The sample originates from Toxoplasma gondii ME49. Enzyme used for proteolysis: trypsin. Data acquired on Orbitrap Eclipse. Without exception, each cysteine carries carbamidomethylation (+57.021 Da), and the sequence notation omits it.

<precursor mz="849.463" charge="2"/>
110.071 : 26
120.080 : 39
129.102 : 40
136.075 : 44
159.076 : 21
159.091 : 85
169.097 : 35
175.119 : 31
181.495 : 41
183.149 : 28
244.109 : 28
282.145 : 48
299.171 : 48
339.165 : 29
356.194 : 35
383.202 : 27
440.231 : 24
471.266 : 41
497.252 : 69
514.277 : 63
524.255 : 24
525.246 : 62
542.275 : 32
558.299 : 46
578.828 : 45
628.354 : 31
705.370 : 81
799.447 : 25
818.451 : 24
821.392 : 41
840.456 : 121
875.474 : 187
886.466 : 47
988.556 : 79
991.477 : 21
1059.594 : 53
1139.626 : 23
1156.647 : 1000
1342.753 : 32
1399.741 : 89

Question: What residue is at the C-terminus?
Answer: Arginine, R.

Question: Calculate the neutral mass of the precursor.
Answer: The calculation (m/z − 1.00728) × 2 returns 1696.911 Da.

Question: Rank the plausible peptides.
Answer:
1) QGLGWPALGLFSPGAAR - 99%

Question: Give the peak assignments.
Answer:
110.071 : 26 unknown
120.080 : 39 F immonium
129.102 : 40 unknown
136.075 : 44 unknown
159.076 : 21 unknown
159.091 : 85 W immonium
169.097 : 35 internal PA
175.119 : 31 y1
181.495 : 41 unknown
183.149 : 28 unknown
244.109 : 28 internal GW
282.145 : 48 b3-NH3
299.171 : 48 b3
339.165 : 29 b4-NH3
356.194 : 35 b4
383.202 : 27 unknown
440.231 : 24 unknown
471.266 : 41 y5
497.252 : 69 unknown
514.277 : 63 a5
524.255 : 24 unknown
525.246 : 62 b5-NH3
542.275 : 32 b5
558.299 : 46 y6
578.828 : 45 y12^2
628.354 : 31 unknown
705.370 : 81 y7
799.447 : 25 unknown
818.451 : 24 y8
821.392 : 41 unknown
840.456 : 121 p-H2O^2
875.474 : 187 y9
886.466 : 47 unknown
988.556 : 79 y10
991.477 : 21 unknown
1059.594 : 53 y11
1139.626 : 23 y12-NH3
1156.647 : 1000 y12
1342.753 : 32 unknown
1399.741 : 89 y14

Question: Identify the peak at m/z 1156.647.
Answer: It is y12 at m/z 1156.647: the last 12 residues (PALGLFSPGAAR), charge 1+.

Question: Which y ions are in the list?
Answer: y1, y5, y6, y7, y8, y9, y10, y11, y12 and y14.

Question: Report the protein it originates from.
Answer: Uncharacterized protein (TGME49_226350, S8G5Z4), residues 604 to 620.